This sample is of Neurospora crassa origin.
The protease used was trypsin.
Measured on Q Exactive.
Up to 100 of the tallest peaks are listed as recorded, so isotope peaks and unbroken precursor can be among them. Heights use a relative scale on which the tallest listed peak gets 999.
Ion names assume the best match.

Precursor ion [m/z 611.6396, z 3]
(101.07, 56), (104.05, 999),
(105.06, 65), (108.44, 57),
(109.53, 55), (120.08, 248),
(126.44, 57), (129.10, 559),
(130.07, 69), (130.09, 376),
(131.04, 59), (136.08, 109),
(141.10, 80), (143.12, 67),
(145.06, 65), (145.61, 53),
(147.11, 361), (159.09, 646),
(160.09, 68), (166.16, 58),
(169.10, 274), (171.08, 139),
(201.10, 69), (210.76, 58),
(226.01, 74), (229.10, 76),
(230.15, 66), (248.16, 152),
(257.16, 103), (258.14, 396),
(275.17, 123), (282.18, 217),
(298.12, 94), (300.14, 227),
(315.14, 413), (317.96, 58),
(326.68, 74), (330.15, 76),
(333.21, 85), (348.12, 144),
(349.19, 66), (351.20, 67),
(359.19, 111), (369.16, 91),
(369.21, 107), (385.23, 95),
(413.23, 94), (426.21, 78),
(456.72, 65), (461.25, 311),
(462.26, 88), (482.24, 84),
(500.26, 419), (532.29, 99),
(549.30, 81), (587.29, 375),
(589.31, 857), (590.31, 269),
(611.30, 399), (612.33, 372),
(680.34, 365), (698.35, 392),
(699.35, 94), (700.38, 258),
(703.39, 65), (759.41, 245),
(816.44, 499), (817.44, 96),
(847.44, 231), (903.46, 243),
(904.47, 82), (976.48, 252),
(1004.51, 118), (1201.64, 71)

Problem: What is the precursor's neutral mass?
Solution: (m/z − 1.00728) × 3 = 1831.897 Da.

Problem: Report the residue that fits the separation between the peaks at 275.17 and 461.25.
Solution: A gap of 186.08 fits tryptophan (W), residue mass 186.08.

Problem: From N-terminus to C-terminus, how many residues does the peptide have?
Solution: Length: 18 residues.

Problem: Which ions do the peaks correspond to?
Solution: 101.07 (Q immonium); 104.05 (M immonium); 105.06 (M immonium isotope); 129.10 (y1-18); 130.09 (y1-17); 141.10 (internal-PA-28); 145.06 (internal-SG); 147.11 (y1); 159.09 (W immonium); 160.09 (W immonium isotope); 169.10 (internal-PA); 201.10 (a2); 229.10 (b2); 257.16 (y2-18); 258.14 (y2-17); 275.17 (y2); 282.18 (internal-PAL); 300.14 (b3); 315.14 (internal-WQ); 330.15 (internal-PTM); 369.21 (internal-PALS); 385.23 (a4); 413.23 (b4); 461.25 (y3); 462.26 (y3 isotope); 482.24 (b5-18); 500.26 (b5); 532.29 (y4); 589.31 (y5); 590.31 (y5 isotope); 680.34 (b7-18); 698.35 (b7); 699.35 (b7 isotope); 759.41 (y7); 816.44 (y8); 817.44 (y8 isotope); 903.46 (y9); 1004.51 (y10)

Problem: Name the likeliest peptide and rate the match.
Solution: MPALSPTMTSGGIGAWQK, high